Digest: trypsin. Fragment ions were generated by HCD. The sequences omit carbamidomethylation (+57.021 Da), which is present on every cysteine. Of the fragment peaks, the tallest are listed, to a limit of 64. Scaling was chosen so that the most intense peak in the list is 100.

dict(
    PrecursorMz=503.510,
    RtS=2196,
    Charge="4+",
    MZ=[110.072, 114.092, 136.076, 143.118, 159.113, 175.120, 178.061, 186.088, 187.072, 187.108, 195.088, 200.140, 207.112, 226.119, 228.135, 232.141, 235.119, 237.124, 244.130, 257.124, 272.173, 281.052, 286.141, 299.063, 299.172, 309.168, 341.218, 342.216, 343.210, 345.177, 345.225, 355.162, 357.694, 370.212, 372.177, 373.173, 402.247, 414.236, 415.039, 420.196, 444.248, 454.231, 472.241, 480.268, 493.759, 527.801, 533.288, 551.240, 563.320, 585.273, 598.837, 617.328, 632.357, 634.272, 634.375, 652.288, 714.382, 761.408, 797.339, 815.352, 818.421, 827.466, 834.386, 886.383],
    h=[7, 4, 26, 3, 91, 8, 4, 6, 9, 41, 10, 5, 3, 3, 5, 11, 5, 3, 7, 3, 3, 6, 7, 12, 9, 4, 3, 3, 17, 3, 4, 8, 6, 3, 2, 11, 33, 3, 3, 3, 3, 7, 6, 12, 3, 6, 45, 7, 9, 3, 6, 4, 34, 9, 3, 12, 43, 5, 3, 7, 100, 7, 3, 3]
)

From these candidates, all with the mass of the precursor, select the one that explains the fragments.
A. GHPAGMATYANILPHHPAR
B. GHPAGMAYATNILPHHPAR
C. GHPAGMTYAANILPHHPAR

Best fit: C
The number of matched b and y ions is 15 for A, 13 for B and 18 for C.

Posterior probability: 99%
Explained peaks: 714.382 y6, 136.076 Imm-Y, 343.210 y3, 480.268 y4, 652.288 b7, 195.088 b2, 634.272 b7-H2O, 299.172 internal-ANI, 563.320 y10++, 175.120 y1, 827.466 y7, 110.072 Imm-H, 551.240 b6, 815.352 b8, 598.837 y11++, 527.801 y9++, 357.694 y6++, 617.328 y5, 309.168 y5++, 797.339 b8-H2O, 414.236 y7++, 420.196 b5, 226.119 internal-PAG, 257.124 internal-AAN, 341.218 internal-NIL, 886.383 b9, 370.212 internal-AANI, 372.177 internal-PHH